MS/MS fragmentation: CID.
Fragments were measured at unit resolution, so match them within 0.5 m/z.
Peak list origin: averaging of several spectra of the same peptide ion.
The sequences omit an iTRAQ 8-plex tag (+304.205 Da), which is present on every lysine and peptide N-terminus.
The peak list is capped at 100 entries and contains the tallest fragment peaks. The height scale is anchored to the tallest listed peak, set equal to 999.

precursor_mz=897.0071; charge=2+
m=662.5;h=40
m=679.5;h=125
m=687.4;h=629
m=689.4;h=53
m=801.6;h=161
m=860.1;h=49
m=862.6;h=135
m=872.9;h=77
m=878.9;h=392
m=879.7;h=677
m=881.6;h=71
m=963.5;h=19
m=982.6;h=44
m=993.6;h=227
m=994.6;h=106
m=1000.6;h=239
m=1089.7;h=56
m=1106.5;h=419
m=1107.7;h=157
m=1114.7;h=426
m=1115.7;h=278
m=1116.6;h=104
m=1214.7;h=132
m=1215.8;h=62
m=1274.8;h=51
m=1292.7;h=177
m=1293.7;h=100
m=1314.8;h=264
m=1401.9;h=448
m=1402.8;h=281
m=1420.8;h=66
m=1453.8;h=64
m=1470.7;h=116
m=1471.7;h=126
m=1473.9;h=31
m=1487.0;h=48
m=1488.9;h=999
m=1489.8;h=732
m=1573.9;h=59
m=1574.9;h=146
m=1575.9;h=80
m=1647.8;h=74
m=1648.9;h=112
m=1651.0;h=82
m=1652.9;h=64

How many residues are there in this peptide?
Residue count: 14.

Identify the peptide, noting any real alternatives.
* SSTVNSLIGEQVVR (almost certain)

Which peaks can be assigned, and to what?
687.4 -> y6 | 1401.9 -> y13 | 1114.7 -> y10 | 1106.5 -> b8 | 1402.8 -> y13 isotope | 1115.7 -> y10 isotope | 1314.8 -> y12 | 1000.6 -> y9 | 993.6 -> b7 | 1292.7 -> b10 | 862.6 -> b6-H2O | 679.5 -> b4 | 994.6 -> b7 isotope | 1293.7 -> b10 isotope | 1420.8 -> b11 | 1089.7 -> b8-NH3 | 1274.8 -> b10-H2O | 982.6 -> y9-H2O | 662.5 -> b4-NH3

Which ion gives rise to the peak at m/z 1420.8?
The signal at m/z 1420.8 corresponds to b11, namely the first 11 residues (SSTVNSLIGEQ), charge 1+.

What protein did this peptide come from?
Translocase of chloroplast 33, chloroplastic (TOC33, O23680), residues 50 to 63.